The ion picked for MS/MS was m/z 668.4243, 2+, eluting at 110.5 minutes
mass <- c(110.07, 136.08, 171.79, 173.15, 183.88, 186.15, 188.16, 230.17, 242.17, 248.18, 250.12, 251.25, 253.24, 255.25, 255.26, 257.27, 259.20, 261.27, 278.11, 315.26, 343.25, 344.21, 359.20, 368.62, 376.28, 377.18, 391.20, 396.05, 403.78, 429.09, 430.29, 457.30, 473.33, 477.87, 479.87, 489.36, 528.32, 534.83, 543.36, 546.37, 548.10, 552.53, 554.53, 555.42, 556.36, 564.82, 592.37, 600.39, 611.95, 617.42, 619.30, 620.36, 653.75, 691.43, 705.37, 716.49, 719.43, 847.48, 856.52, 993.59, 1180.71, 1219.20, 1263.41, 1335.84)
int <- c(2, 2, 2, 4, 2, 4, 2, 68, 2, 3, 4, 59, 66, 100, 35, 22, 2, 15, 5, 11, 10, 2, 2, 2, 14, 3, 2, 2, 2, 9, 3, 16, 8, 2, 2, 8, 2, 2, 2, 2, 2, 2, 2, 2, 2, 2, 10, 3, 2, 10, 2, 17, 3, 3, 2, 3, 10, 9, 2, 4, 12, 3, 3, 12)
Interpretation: (tmt)-INYVQLK(tmt) - very strong, 98%
Mods: a TMT 6/10/11-plex tag on the N-terminus and a TMT 6/10/11-plex tag on K7; Formula: C57[13C]8H108N12[15N]2O15; Theoretical neutral mass: 1334.8328 Da; Error: +1.0 ppm; Bonds covered: 6 of 6; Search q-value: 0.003; Measured neutral mass: 1334.834 Da
Peak labels: [(230.17, "intact tag"), (620.36, "b3"), (457.30, "b2"), (376.28, "y1"), (1335.84, "prec"), (315.26, "a1"), (617.42, "y3"), (719.43, "b4"), (343.25, "b1"), (592.37, "a3"), (847.48, "b5"), (489.36, "y2"), (993.59, "y6"), (716.49, "y4"), (691.43, "a4"), (600.39, "y3-NH3"), (377.18, "internal NYV"), (136.08, "immonium Y"), (391.20, "internal YVQ")]

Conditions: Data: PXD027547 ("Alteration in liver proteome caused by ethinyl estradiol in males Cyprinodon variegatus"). In terms of species, the sample is from Cyprinodon variegatus. Liver proteins extracted in urea/thiourea/CHAPS by sonication, acetone precipitated, trypsin digested, TMT10-plex labelled, pooled, high-pH reversed-phase fractionated into 8 fractions; nanoLC (EASY-nLC) ESI-MS/MS on LTQ Orbitrap Elite. The sample: run type: fraction series; material: liver; sex: male; TMT mix: 5 ethinyl estradiol 100 ng/L pools and 5 solvent control (DMSO) pools; time: 7 days exposure. Proteolytic enzyme: trypsin. Instrument used: LTQ Orbitrap Elite.